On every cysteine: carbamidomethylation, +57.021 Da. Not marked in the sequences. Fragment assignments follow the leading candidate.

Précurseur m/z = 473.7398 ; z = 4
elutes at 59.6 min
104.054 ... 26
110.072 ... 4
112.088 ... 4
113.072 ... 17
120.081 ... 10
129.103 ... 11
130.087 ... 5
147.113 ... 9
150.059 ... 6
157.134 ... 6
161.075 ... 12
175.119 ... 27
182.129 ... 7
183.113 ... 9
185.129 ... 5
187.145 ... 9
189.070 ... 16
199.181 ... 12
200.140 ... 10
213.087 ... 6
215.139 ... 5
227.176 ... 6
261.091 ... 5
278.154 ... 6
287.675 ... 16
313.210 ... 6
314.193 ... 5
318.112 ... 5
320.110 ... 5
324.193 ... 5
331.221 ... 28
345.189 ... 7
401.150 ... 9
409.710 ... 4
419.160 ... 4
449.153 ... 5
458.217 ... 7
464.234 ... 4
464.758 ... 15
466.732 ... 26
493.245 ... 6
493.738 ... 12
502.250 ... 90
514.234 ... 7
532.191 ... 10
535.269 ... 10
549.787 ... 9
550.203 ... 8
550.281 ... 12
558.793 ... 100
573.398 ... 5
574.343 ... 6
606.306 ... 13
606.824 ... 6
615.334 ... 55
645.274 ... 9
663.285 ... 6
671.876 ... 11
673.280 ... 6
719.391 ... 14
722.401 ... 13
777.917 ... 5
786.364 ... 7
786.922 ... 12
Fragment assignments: 175.119: y1, 331.221: y2, 574.343: y4, 287.675: y4++, 345.189: y5++, 409.710: y6++, 466.732: y7++, 502.250: y8++, 558.793: y9++, 615.334: y10++, 671.876: y11++, 722.401: y12++, 786.922: y13++, 189.070: b2, 320.110: b3, 449.153: b4, 550.203: b5, 663.285: b6, 313.210: y2-H2O, 314.193: y2-NH3, 458.217: y7-NH3++, 493.245: y8-H2O++, 493.738: y8-NH3++, 549.787: y9-H2O++, 550.281: y9-NH3++, 606.824: y10-NH3++, 777.917: y13-H2O++, 532.191: b5-H2O, 645.274: b6-H2O, 161.075: a2, 157.134: int(LA-CO), 185.129: int(LA), 187.145: int(TL-CO), 199.181: int(LL-CO), 215.139: int(TL), 227.176: int(LL), 261.091: int(ME), 318.112: int(GME), 419.160: int(GMET), 104.054: Imm-M, 112.088: Imm-R-NH3
Call: MGMETLLLANEDKDRR
Reliability: 0.99
Mods: none
Theoretical neutral mass: 1890.9292 Da
Matched intensity: 76%
Cleavages seen: 13 of 15
Protein match: Liprin-beta-2 (PPFIBP2, Q8ND30)
Protein's organism: Homo sapiens
Measured neutral mass: 1890.930 Da
Order not fixed by the main ion series: M1-G2, K13-D14

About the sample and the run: The origin of the sample is Homo sapiens. Sample conditions: material: bladder tissue; method: LC-MS/MS, Q Exactive HF. Proteins were cut into peptides with trypsin. The fragmentation method was HCD.